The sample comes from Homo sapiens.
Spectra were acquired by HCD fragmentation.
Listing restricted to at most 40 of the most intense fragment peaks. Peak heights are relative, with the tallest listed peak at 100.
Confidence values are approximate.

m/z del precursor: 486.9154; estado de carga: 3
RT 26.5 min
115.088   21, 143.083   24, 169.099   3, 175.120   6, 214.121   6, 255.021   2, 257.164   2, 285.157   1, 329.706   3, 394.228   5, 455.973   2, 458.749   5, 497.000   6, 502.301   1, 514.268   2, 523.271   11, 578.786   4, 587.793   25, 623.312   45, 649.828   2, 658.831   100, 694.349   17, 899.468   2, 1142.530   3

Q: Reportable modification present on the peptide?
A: No, none.

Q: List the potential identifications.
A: AAAAEEEEREVVR [firm]

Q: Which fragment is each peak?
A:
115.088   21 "a(2)", 143.083   24 "b(2)", 169.099   3 "?", 175.120   6 "y(1)", 214.121   6 "b(3)", 255.021   2 "?", 257.164   2 "y(2)-NH3", 285.157   1 "b(4)", 329.706   3 "y(5)²⁺", 394.228   5 "y(6)²⁺", 455.973   2 "?", 458.749   5 "y(7)²⁺", 497.000   6 "?", 502.301   1 "y(4)", 514.268   2 "y(8)-H2O²⁺", 523.271   11 "y(8)²⁺", 578.786   4 "y(9)-H2O²⁺", 587.793   25 "y(9)²⁺", 623.312   45 "y(10)²⁺", 649.828   2 "y(11)-H2O²⁺", 658.831   100 "y(11)²⁺", 694.349   17 "y(12)²⁺", 899.468   2 "y(7)-NH3", 1142.530   3 "?"

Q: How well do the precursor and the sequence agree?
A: Against the calculated m/z of 486.9110, the error is +9.1 ppm.

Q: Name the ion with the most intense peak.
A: m/z 658.831 is labelled y(11)²⁺, which refers to the last 11 residues (AAEEEEREVVR), charge 2+.

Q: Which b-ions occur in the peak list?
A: b2, b3 and b4.